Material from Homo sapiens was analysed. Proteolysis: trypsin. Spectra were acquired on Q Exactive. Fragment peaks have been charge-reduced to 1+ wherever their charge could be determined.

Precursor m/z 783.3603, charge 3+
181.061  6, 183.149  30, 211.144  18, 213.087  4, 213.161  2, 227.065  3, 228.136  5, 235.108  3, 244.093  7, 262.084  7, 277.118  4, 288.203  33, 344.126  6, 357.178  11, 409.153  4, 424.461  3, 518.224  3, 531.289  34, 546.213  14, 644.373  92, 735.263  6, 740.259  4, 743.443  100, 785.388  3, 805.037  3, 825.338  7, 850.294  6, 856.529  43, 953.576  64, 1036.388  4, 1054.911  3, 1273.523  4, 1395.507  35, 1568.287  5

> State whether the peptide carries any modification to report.
Yes, list oxidation on M2.

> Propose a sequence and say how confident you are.
1. NM(ox)FHPMDFEDDPLVLNEIR (0.99)

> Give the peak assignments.
183.15 (int PL-CO) | 211.14 (int PL) | 213.09 (int DP) | 213.16 (int LV) | 228.14 (int LN) | 244.09 (int NE) | 262.08 (b2) | 277.12 (int FE) | 288.20 (y2) | 344.13 (int PMD) | 357.18 (int LNE) | 409.15 (b3) | 531.29 (y4) | 546.21 (b4) | 644.37 (y5) | 735.26 (int PMDFED) | 743.44 (y6) | 825.34 (b7-CH4SO) | 856.53 (y7) | 953.58 (y8) | 1036.39 (b8) | 1395.51 (b11)

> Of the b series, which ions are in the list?
b2, b3, b4, b8 and b11.

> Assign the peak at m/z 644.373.
Peak at m/z 644.373, assigned y5: the last 5 residues (LNEIR), charge 1+.